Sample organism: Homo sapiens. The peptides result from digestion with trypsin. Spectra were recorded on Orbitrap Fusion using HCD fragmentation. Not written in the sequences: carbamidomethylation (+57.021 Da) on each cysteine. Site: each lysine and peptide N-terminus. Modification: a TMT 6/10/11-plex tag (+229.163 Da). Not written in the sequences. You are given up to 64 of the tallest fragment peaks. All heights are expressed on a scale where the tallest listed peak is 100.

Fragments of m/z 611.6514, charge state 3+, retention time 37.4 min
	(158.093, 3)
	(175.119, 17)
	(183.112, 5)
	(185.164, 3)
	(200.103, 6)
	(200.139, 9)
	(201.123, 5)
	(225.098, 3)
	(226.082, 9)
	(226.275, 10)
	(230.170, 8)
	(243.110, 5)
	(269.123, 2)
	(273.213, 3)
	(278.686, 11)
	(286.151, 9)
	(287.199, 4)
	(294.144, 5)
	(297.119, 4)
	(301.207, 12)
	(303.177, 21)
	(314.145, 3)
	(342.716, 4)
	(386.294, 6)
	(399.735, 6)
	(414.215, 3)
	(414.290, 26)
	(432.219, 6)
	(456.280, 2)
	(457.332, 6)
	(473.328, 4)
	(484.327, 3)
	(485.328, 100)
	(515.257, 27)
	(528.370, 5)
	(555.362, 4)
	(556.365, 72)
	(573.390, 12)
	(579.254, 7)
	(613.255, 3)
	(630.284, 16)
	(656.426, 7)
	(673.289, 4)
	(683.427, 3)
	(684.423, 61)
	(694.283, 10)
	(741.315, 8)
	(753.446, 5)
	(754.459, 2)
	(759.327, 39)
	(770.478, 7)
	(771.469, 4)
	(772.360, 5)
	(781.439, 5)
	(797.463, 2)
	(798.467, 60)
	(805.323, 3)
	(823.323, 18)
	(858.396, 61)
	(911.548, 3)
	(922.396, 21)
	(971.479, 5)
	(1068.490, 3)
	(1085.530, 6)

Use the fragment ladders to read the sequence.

Neutral mass 1831.932 Da (precursor m/z 611.6514, 3+).

y ladder, starting at 19.018 for water plus a proton, read from the C-terminus:
y1 175.119: +156.101 = R
y2 303.177: +128.058 = Q
y3 432.219: +129.042 = E
y4 579.254: +147.035 = M(+15.99)
y5 694.283: +115.029 = D
y6 823.323: +129.040 = E
y7 922.396: +99.073 = V
The whole peptide (MH+) lies 910.54 above the last y ion, matching a gap (residues unknown)

b ions: N-terminus first, starting mass one proton (1.007):
b1 301.207: +300.200 = A with the terminal +229.16
b2 414.290: +113.083 = L/I
b3 485.328: +71.038 = A
b4 556.365: +71.037 = A
b5 684.423: +128.058 = Q
b6 798.467: +114.044 = N
b7 911.548: +113.081 = L/I

For the matched peptide, ALAAQNIVEDM(+15.99)EQR, the calculated mass is 1831.930 Da. The steps do not tell L from I, so the letters chosen there are not shown by the ladders.

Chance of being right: 99%
Annotated peaks: [(175.12, "y1"), (303.18, "y2"), (432.22, "y3"), (579.25, "y4"), (694.28, "y5"), (823.32, "y6"), (922.40, "y7"), (301.21, "b1"), (414.29, "b2"), (485.33, "b3"), (556.37, "b4"), (684.42, "b5"), (798.47, "b6"), (911.55, "b7"), (158.09, "y1-NH3"), (286.15, "y2-NH3"), (515.26, "y4-CH4SO"), (759.33, "y6-CH4SO"), (858.40, "y7-CH4SO"), (971.48, "y8-CH4SO"), (630.28, "y10-H2O++"), (781.44, "b6-NH3"), (273.21, "a1"), (386.29, "a2"), (457.33, "a3"), (528.37, "a4"), (656.43, "a5"), (200.10, "internal AQ"), (243.11, "internal QN"), (314.15, "internal AQN"), (230.17, "cleaved tag")]